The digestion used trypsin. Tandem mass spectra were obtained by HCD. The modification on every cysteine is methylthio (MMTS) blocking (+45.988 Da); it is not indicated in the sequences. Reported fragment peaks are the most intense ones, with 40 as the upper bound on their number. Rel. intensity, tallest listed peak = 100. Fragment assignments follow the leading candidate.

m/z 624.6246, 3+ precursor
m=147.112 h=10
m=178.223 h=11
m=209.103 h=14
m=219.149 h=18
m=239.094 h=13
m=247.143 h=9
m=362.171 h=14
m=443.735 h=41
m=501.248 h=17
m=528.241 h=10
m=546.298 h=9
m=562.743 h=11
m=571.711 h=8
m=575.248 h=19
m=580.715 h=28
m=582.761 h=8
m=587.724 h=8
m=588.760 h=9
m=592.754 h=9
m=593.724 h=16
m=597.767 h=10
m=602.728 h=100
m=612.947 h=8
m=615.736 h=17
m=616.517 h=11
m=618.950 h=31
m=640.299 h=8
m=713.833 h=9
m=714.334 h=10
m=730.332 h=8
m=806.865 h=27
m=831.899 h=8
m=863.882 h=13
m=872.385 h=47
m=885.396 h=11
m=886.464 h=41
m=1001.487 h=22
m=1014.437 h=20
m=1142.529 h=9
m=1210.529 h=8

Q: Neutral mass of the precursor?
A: Result 1870.852 Da; calc: (m/z − 1.00728) × 3.

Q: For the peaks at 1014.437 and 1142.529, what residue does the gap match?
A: Between the peaks lies a gap of 128.092, matching lysine (K), for which the residue mass is 128.095.

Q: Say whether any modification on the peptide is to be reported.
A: No modifications to list.

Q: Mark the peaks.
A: y14^2 872.385; prec-17^3 618.950; y13^2 806.865; y8 1014.437; y7 885.396; y11^2+i 714.334; y4 528.241; y1 147.112; y11^2 713.833; y9 1142.529; y10^2 640.299; b6 730.332

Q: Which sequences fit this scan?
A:
- KMADFHKEELDEHDK (prob. 99%)